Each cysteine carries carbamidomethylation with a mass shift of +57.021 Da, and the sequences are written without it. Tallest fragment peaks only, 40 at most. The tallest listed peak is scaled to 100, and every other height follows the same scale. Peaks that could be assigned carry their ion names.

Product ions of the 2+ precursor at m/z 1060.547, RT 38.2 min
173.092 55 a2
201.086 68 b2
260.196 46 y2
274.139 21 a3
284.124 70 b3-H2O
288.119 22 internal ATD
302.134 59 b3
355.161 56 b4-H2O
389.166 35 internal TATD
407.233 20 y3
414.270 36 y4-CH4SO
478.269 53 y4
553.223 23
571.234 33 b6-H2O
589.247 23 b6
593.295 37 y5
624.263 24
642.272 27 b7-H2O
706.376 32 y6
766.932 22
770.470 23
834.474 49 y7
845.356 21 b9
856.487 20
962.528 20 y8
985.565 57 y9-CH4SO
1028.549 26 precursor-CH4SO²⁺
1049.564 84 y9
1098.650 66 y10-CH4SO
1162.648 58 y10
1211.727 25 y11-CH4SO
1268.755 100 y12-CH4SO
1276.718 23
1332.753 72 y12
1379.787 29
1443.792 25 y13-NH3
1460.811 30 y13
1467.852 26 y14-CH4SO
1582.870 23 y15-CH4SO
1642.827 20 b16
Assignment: AETATDAQGLLSQKLDAM[Oxidation]LK (almost certain, 99%)
Chemical formula: C89H154N24O33S
Monoisotopic mass: 2119.0831 Da
Explained intensity: 89%
Bond coverage: 15 of 19
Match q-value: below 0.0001
Protein: GldL (gldL, A5FIS9)
Position in protein: 86-105
Protein's organism: Flavobacterium johnsoniae

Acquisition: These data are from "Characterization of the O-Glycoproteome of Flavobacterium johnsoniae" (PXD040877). The sample comes from Flavobacterium johnsoniae UW101. The sample: strain: UW101; extract: SDS-PAGE gel bands, trypsin digest. enzyme=trypsin. The peptides were measured on Orbitrap Fusion Lumos.